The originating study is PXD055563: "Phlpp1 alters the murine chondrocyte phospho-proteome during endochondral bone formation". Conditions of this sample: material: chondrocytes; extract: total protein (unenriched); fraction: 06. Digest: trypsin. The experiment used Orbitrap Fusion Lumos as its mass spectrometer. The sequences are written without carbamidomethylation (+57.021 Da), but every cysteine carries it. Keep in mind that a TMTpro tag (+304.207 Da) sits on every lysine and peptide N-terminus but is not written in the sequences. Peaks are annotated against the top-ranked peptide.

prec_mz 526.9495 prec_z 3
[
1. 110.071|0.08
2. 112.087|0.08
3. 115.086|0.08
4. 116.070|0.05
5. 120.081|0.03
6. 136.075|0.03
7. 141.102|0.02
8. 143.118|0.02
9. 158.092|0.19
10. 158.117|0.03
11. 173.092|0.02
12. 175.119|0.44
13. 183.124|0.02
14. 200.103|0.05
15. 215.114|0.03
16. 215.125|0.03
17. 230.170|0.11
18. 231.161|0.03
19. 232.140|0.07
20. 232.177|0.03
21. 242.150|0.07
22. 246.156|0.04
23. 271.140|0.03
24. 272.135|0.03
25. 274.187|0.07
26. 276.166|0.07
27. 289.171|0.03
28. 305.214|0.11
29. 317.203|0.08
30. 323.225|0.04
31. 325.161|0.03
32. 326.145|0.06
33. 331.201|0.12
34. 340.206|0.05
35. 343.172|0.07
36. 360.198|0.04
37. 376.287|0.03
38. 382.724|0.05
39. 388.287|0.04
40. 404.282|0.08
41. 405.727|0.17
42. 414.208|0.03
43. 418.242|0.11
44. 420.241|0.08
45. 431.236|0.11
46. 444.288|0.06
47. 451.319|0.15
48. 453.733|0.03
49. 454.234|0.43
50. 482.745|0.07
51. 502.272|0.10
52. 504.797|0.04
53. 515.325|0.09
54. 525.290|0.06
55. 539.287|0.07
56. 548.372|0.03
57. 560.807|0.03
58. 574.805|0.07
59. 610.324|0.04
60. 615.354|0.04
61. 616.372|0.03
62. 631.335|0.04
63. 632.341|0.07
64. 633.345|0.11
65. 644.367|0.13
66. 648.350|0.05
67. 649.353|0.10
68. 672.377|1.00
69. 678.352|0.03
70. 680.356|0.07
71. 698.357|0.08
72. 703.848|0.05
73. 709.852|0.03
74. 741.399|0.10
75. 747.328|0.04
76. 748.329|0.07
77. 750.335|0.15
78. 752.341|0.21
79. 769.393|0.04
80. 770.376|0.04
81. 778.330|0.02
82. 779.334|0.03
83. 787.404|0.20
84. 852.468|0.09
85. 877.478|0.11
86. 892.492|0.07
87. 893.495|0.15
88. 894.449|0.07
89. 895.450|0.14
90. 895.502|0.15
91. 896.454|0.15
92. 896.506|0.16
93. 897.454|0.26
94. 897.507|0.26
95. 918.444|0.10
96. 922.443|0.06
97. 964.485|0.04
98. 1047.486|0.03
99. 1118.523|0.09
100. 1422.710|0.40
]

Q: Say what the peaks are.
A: 175.12 [y1 +R]; 232.14 [y2 +G]; 360.20 [y3 +Q]; 431.24 [y4 +A]; 502.27 [y5 +A]; 615.35 [y6 +L]; 672.38 [y7 +G]; 787.40 [y8 +N(deam)]; 918.44 [y9 +M]; 1047.49 [y10 +E]; 1118.52 [y11 +A]; 231.16 [b1²⁺ +R]; 331.20 [b3²⁺ +AE]; 454.23 [b5²⁺ +MN(deam)]; 964.49 [b6 +G]; 482.75 [b6²⁺]; 539.29 [b7²⁺ +L]; 574.81 [b8²⁺ +A]; 610.32 [b9²⁺ +A]; 158.09 [y1-NH3]; 215.11 [y2-NH3]; 343.17 [y3-NH3]; 414.21 [y4-NH3]; 770.38 [y8-NH3]; 515.33 [b2-NH3]; 644.37 [b3-NH3]; 242.15 [int. GLA]; 271.14 [int. AAQ]; 112.09 [imm. R-NH3]; 305.21 [whole tag]

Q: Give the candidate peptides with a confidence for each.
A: RAEMN(deam)GLAAQGR
Conf.: near certain, 99%
Competing matches: none found

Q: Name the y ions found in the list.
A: y1, y2, y3, y4, y5, y6, y7, y8, y9, y10 and y11.

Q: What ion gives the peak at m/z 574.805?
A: Ion b8²⁺ is the peak at m/z 574.805: the first 8 residues (RAEMNGLA), charge 2+.